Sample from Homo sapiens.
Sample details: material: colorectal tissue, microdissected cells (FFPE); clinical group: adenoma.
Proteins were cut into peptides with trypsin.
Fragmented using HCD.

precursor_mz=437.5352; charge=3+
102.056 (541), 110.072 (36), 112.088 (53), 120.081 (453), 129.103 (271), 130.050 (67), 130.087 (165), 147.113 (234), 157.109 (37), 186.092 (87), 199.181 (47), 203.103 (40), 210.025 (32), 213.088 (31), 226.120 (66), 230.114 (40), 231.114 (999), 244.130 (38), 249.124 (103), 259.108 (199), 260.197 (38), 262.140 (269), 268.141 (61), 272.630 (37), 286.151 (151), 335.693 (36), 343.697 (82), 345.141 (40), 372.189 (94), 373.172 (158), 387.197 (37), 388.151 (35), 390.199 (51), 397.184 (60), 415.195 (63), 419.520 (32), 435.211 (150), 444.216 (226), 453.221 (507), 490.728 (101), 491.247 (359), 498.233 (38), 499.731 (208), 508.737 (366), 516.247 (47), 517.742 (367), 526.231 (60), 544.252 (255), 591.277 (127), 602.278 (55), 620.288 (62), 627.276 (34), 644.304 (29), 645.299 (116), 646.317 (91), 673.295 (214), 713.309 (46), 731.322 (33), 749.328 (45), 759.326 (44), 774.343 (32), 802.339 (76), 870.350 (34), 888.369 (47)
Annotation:
147.113  y1 +K
262.140  y2 +D
390.199  y3 +Q
491.247  y4 +T
620.288  y5 +E
749.328  y6 +E
453.221  y7^2+ +R
517.742  y8^2+ +E
591.277  y9^2+ +F
129.103  y1-H2O
130.087  y1-NH3
244.130  y2-H2O
372.189  y3-H2O
373.172  y3-NH3
602.278  y5-H2O
731.322  y6-H2O
444.216  y7-H2O^2+
508.737  y8-H2O^2+
259.108  b2-H2O
388.151  b3-H2O
544.252  b4-H2O
272.630  b4-H2O^2+
673.295  b5-H2O
802.339  b6-H2O
102.056  a1
249.124  a2
230.114  int. TQ
268.141  int. ER-H2O
286.151  int. ER
345.141  int. TQD
397.184  int. ERE-H2O
415.195  int. ERE
112.088  imm(R-NH3)
120.081  imm(F)
Best hit: EFEREETQDK
Posterior probability: 99%
Could also be: none found
Theoretical neutral mass: 1309.5786 Da | Intensity explained: 68% | Organism: Homo sapiens | Residues the ladder does not order: none